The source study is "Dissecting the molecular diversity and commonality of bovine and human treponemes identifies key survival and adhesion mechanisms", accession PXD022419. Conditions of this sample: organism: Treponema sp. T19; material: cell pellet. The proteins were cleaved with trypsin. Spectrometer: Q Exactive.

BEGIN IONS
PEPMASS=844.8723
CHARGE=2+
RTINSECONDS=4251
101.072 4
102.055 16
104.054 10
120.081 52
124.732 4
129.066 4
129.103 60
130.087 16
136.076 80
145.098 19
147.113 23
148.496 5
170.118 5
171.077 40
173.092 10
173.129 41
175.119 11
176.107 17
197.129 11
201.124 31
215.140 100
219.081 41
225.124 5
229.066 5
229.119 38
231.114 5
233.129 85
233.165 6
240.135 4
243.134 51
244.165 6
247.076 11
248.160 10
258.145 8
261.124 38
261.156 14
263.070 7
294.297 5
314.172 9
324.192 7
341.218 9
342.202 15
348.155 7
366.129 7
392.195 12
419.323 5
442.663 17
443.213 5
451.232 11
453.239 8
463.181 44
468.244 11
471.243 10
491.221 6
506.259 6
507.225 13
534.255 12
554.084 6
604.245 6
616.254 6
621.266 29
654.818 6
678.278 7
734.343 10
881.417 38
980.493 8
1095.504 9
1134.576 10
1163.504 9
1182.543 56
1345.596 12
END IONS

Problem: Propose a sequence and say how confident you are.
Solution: {"DMPYSDVFINDMNK": "very high"}

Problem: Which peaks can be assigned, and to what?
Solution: immonium M 104.054, immonium F 120.081, y1-H2O+ 129.103, y1-NH3+ 130.087, immonium Y 136.076, y1+ 147.113, a2+ 219.081, b2-H2O+ 229.066, b2+ 247.076, y2+ 261.156, internal PYS 348.155, internal YSD 366.129, y3+ 392.195, internal PYSD 463.181, y4+ 507.225, y5-NH3+ 604.245, y5+ 621.266, y6+ 734.343, y7+ 881.417, y8+ 980.493, y9+ 1095.504, y10+ 1182.543, y11+ 1345.596